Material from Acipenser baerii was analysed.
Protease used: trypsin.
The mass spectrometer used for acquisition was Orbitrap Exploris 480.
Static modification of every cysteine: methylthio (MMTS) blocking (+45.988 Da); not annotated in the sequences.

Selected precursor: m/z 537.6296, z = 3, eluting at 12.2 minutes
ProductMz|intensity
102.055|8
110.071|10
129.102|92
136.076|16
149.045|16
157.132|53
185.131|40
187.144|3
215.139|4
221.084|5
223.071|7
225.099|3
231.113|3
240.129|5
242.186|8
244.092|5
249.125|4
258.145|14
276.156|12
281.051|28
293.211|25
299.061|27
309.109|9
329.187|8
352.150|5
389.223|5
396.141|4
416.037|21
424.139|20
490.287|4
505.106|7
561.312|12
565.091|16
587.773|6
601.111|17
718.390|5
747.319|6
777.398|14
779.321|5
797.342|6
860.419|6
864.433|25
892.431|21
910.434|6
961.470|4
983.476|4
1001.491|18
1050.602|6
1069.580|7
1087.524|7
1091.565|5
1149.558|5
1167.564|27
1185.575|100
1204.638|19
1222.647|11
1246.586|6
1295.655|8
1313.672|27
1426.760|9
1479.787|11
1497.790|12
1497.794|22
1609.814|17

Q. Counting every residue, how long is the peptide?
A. Residues: 15.

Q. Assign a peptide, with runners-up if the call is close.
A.
1. IALKPSHSSEATIEK [99%]

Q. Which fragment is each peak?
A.
ion	m/z
y2 +EK	276.156
y4 +TI	490.287
y7 +SEA	777.398
y8 +S	864.433
y9 +H	1001.491
y11 +PS	1185.575
y12 +K	1313.672
y13 +L	1426.760
y14 +A	1497.790
b2 +IA	185.131
b12	1222.647
y1-H2O	129.102
y2-H2O	258.145
y9-H2O	983.476
y11-H2O	1167.564
y12-H2O	1295.655
y14-H2O	1479.787
b12-H2O	1204.638
a2	157.132
int TI-CO	187.144
int TI	215.139
int SH	225.099
int LK	242.186
Imm-E	102.055
Imm-H	110.071

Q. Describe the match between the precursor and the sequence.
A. The computed m/z is 537.6298; the error is therefore -0.4 ppm.

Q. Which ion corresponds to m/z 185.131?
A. Ion: b2. m/z: 185.131. Corresponds to the first 2 residues (IA), charge 1+.

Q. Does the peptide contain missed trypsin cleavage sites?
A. Zero.